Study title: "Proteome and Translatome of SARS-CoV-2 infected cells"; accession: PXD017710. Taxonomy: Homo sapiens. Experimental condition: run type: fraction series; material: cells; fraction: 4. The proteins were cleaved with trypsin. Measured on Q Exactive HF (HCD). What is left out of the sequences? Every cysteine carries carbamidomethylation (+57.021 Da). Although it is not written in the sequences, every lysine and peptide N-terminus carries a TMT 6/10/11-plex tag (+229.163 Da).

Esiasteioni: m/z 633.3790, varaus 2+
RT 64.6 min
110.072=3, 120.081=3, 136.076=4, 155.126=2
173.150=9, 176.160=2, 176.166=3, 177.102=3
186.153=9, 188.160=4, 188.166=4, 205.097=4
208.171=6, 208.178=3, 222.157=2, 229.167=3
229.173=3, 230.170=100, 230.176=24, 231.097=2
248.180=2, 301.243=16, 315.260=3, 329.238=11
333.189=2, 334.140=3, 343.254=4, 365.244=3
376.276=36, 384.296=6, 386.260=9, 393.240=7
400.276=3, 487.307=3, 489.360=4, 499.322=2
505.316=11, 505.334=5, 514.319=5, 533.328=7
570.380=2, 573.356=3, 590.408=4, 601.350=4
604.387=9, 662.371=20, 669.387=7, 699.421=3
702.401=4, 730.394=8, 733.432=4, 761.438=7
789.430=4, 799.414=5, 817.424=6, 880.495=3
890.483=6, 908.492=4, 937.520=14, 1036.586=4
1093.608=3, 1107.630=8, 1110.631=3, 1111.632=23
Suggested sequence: VGFEVEK
Estimated probability: 0.99
Chemical formula: C53[13C]8H98N10[15N]2O16 | Calculated mass: 1264.7433 Da | Explained intensity: 54% | Bond coverage: 6 of 6 | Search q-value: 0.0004 | Protein: Ataxin-10 (ATXN10, Q9UBB4) | Protein positions: 453-459 | Taxon: Homo sapiens
Fragment annotation: y1 376.28 | y2 505.32 | y3 604.39 | y4 733.43 | y5 880.50 | y6 937.52 | b1 329.24 | b2 386.26 | b3 533.33 | b4 662.37 | b5 761.44 | b6 890.48 | y2-H2O 487.31 | a1 301.24 | a3 505.33 | GFE internal 334.14 | imm. F 120.08 | whole tag 230.17